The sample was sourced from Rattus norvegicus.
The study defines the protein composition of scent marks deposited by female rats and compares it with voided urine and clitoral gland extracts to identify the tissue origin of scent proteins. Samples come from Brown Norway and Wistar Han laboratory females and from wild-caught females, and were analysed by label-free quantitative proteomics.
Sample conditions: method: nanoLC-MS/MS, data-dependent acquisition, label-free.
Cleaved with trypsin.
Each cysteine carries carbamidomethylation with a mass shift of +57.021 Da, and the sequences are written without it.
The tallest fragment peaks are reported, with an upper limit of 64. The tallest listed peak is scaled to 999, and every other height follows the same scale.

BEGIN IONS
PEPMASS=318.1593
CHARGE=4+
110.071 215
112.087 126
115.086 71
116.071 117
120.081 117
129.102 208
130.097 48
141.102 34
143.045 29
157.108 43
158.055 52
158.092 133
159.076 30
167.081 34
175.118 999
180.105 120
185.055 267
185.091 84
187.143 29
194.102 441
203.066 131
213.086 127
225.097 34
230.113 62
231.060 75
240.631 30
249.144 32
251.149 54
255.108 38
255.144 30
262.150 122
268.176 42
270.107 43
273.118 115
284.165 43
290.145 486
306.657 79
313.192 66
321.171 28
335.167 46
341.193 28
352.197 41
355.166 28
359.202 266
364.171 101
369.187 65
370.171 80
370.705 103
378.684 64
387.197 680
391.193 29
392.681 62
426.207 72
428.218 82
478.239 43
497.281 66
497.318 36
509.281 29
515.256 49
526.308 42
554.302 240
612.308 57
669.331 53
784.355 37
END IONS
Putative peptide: DDKRPDGVPDR
Assignment confidence: confident, 99%
Precursor error: -2.2 ppm; Bonds covered: 8 of 10; Observed mass: 1268.608 Da; Order taken from the database: K3-R4
Peak identities: {"112.087": "immonium R-NH3", "157.108": "y(1)-H2O", "158.092": "y(1)-NH3", "175.118": "y(1)", "185.091": "internal-PD-CO", "194.102": "y(3) 2+", "203.066": "a(2)", "213.086": "internal-PD", "231.060": "b(2)", "270.107": "internal-PDG", "273.118": "y(2)-NH3", "290.145": "y(2)", "306.657": "b(5) 2+", "355.166": "b(6)-H2O 2+", "364.171": "b(6) 2+", "369.187": "y(3)-H2O", "370.171": "y(3)-NH3", "387.197": "y(3)", "392.681": "b(7) 2+", "426.207": "internal-RPDG", "497.281": "internal-DKRP", "515.256": "b(4)", "612.308": "b(5)", "784.355": "b(7)"}